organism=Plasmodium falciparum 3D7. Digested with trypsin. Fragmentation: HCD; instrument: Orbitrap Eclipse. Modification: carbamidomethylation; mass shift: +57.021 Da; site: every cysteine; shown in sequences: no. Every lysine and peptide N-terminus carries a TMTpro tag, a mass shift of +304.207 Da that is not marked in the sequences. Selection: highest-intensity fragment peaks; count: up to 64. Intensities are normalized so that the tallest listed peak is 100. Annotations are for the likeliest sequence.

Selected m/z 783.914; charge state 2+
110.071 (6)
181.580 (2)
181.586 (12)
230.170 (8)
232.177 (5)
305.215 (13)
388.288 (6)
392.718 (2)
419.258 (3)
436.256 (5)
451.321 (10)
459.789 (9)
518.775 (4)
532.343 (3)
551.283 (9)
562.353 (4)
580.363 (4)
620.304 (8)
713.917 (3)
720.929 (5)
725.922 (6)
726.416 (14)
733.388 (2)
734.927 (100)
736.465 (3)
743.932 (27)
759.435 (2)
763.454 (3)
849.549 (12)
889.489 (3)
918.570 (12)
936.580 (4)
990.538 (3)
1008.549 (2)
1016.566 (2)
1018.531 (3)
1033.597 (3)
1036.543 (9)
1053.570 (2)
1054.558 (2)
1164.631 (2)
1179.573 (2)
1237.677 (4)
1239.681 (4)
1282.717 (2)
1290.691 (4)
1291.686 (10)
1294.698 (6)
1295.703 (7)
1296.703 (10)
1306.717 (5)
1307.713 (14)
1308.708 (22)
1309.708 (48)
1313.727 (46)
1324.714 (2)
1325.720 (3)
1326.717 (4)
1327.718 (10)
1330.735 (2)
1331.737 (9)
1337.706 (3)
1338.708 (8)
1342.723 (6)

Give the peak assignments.
451.321 [y_1]; 580.363 [y_2]; 736.465 [y_3]; 849.549 [y_4]; 436.256 [b_1]; 551.283 [b_2]; 562.353 [y_2-H2O]; 918.570 [y_5-H3PO4]; 459.789 [y_5-H3PO4^2+]; 1033.597 [y_6-H3PO4]; 620.304 [b_3-H3PO4]; 733.388 [b_4-H3PO4]; 889.489 [b_5-H3PO4]; 1018.531 [b_6-H3PO4]; 734.927 [prec-H3PO4^2+]; 305.215 [tag ion]

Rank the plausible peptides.
MDS[Phospho]IREK 0.99

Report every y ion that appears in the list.
y1, y2, y3 and y4.

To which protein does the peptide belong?
Nuclear segregation protein (PF3D7_0617200, C6KT13), residues 176 to 182.